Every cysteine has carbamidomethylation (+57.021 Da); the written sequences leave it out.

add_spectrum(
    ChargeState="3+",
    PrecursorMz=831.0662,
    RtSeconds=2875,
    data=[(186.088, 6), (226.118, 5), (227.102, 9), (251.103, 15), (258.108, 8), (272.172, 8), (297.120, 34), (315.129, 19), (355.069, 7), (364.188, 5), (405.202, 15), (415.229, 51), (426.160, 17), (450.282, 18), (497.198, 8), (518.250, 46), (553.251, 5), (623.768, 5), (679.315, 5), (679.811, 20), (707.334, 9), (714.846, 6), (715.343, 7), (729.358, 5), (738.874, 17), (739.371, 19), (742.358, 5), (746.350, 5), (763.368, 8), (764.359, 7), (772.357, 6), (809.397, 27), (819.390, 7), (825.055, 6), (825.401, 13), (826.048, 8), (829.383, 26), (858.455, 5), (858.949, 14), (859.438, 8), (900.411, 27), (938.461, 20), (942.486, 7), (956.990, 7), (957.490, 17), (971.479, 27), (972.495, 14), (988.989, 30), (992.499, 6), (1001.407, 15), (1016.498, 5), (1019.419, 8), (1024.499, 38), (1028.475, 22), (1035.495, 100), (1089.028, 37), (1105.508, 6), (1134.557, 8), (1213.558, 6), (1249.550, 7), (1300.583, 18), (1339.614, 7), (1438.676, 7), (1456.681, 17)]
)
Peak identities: 450.282 y3, 809.397 y6, 405.202 y6++, 1035.495 y8, 518.250 y8++, 1134.557 y9, 858.455 y14++, 938.461 y15++, 988.989 y16++, 1024.499 y17++, 1089.028 y18++, 315.129 b3, 1019.419 b9, 679.315 b12++, 1456.681 b13, 956.990 y16-CH4SO++, 297.120 b3-H2O, 426.160 b4-H2O, 497.198 b5-H2O, 1001.407 b9-H2O, 1339.614 b12-H2O, 1438.676 b13-H2O, 825.055 p-H2O+++, 186.088 internal-GQ, 226.118 internal-PQ, 227.102 internal-PE, 258.108 internal-QE
Top hit: EGQEATCSRPQIVPEPM[Oxidation]DFRK (probable)
Formula: C104H167N31O36S2 | Bonds covered: 10 of 20 | Source protein: Nuclear autoantigen Sp-100 (SP100, P23497) | Residues whose order the peaks leave open: E1-Q3, S8-R9, P10-I12, P14-E15, P16-D18, F19-K21

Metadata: Sample organism: Homo sapiens. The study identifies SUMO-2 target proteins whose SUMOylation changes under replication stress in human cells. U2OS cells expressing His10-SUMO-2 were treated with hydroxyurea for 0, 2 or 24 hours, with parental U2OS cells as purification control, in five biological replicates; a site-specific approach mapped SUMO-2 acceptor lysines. The peptides result from digestion with trypsin. Tandem mass spectra were obtained by HCD.